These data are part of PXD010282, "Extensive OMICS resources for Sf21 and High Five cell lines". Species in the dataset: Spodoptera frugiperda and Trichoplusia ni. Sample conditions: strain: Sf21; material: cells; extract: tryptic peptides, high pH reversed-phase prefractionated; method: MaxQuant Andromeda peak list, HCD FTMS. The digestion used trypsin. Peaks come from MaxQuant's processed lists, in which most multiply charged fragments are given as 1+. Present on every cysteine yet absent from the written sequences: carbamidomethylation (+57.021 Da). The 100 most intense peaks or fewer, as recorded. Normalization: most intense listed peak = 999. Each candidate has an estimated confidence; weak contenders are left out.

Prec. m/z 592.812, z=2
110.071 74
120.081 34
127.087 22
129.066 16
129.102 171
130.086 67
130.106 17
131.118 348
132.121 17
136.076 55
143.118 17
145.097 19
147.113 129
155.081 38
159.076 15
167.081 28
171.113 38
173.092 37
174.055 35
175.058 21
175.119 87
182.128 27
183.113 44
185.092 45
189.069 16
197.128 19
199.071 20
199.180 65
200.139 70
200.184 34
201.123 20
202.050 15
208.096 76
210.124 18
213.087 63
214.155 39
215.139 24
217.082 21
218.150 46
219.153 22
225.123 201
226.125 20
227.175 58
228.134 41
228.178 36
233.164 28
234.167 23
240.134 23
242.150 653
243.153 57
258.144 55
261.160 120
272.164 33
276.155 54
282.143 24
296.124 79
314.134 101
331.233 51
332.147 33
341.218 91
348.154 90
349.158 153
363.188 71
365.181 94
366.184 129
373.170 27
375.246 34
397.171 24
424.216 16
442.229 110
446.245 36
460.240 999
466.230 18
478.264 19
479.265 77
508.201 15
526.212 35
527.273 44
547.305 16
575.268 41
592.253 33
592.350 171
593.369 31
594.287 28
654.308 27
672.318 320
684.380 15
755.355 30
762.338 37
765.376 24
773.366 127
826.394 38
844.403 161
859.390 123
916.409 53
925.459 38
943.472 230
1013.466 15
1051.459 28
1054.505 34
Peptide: IQVATPDPSEK (confidence 0.99)
Molecular formula: C51H85N13O19; Theoretical neutral mass: 1183.6085 Da; Precursor neutral mass: 1183.609 Da; Order not fixed by the main ion series: I1-Q2
Fragment ions: 147.11 -> y1 | 276.16 -> y2 | 363.19 -> y3 | 460.24 -> y4 | 575.27 -> y5 | 672.32 -> y6 | 773.37 -> y7 | 844.40 -> y8 | 943.47 -> y9 | 242.15 -> b2 | 341.22 -> b3 | 129.10 -> y1-H2O | 130.09 -> y1-NH3 | 258.14 -> y2-H2O | 442.23 -> y4-H2O | 654.31 -> y6-H2O | 755.36 -> y7-H2O | 826.39 -> y8-H2O | 925.46 -> y9-H2O | 1054.51 -> y10-NH3 | 225.12 -> b2-NH3 | 214.16 -> a2 | 143.12 -> VA-CO internal | 145.10 -> AT-CO internal | 155.08 -> AT-H2O internal | 167.08 -> PS-H2O internal | 171.11 -> VA internal | 173.09 -> AT internal | 185.09 -> PS internal | 199.07 -> SE-H2O internal | 200.14 -> QV-CO internal | 213.09 -> PD internal | 217.08 -> SE internal | 228.13 -> QV internal | 296.12 -> TPD-H2O internal | 314.13 -> TPD internal | 397.17 -> PDPS internal | 526.21 -> PDPSE internal | 130.11 -> y1-H2O M+1 | 226.13 -> b2-NH3 M+1 | 243.15 -> b2 M+1